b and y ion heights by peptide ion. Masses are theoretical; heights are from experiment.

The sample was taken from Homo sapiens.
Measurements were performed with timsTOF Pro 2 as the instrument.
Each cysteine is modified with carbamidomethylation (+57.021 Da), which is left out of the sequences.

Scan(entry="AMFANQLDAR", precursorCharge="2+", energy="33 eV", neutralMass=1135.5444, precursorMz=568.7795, ions={246.1561: (14, "y(2)"), 474.2671: (57, "y(4)"), 535.2333: (29, "b(5)"), 602.3256: (78, "y(5)"), 716.3686: (100, "y(6)"), 787.4057: (86, "y(7)"), 934.4741: (36, "y(8)"), 1065.5146: (29, "y(9)")})

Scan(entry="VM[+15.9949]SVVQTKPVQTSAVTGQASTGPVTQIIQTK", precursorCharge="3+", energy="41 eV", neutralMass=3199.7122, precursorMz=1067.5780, ions={248.1605: (97, "y(2)"), 376.2191: (97, "y(3)"), 433.2115: (71, "b(4)"), 489.3031: (15, "y(4)"), 602.3872: (83, "y(5)"), 730.4457: (65, "y(6)"), 761.3862: (59, "b(7)"), 786.4267: (100, "b(15) 2+"), 815.4440: (97, "y(16) 2+"), 831.4935: (16, "y(7)"), 864.9781: (7, "y(17) 2+"), 965.0092: (97, "b(19) 2+"), 1008.5251: (95, "b(20) 2+"), 1027.6146: (57, "y(9)"), 1059.0490: (27, "b(21) 2+"), 1084.6361: (42, "y(10)"), 1085.6023: (7, "b(10)"), 1087.5597: (83, "b(22) 2+"), 1185.6837: (50, "y(11)"), 1272.7158: (13, "y(12)"), 1343.7529: (77, "y(13)")})

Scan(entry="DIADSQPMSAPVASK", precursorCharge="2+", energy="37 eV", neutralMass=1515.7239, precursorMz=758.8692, ions={229.1183: (76, "b(2)"), 300.1554: (67, "b(3)"), 305.1819: (15, "y(3)"), 404.2504: (70, "y(4)"), 415.1823: (56, "b(4)"), 501.3031: (36, "y(5)"), 502.2144: (35, "b(5)"), 572.3402: (28, "y(6)"), 630.2729: (60, "b(6)"), 659.3723: (35, "y(7)"), 727.3257: (30, "b(7)"), 790.4128: (28, "y(8)"), 887.4655: (100, "y(9)"), 945.3982: (20, "b(9)"), 1015.5241: (22, "y(10)"), 1102.5562: (36, "y(11)"), 1113.4882: (26, "b(11)"), 1217.5830: (53, "y(12)"), 1288.6201: (47, "y(13)")})

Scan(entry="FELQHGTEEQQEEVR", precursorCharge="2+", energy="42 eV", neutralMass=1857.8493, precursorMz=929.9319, ions={390.2024: (100, "b(3)"), 532.2725: (67, "y(4)"), 655.3198: (70, "b(5)"), 788.3897: (49, "y(6)"), 942.4316: (59, "b(8)"), 1046.4749: (57, "y(8)"), 1147.5226: (88, "y(9)"), 1204.5441: (77, "y(10)"), 1341.6029: (49, "y(11)")})

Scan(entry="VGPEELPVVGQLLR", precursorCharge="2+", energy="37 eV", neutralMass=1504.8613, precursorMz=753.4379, ions={254.1499: (32, "b(3)"), 288.2030: (49, "y(2)"), 383.1925: (57, "b(4)"), 512.2351: (80, "b(5)"), 529.3456: (37, "y(4)"), 586.3671: (44, "y(5)"), 625.3192: (70, "b(6)"), 685.4355: (46, "y(6)"), 784.5040: (41, "y(7)"), 881.5567: (100, "y(8)"), 920.5088: (15, "b(9)"), 977.5302: (30, "b(10)"), 994.6408: (47, "y(9)"), 1123.6833: (25, "y(10)"), 1331.7570: (36, "b(13)")})

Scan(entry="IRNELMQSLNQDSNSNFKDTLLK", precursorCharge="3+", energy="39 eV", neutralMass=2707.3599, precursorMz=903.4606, ions={260.1969: (72, "y(2)"), 486.7502: (60, "b(8) 2+"), 533.3006: (78, "y(9) 2+"), 600.3137: (55, "b(10) 2+"), 633.8381: (65, "y(11) 2+"), 691.3515: (100, "y(12) 2+"), 757.4025: (65, "b(6)"), 822.3939: (81, "b(14) 2+"), 972.4931: (48, "b(8)"), 1042.0099: (36, "y(18) 2+"), 1266.6688: (79, "y(11)")})

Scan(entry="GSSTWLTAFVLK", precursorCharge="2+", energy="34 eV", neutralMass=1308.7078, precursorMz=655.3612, ions={359.2653: (44, "y(3)"), 506.3337: (78, "y(4)"), 678.4185: (100, "y(6)"), 791.5026: (62, "y(7)"), 977.5818: (60, "y(8)")})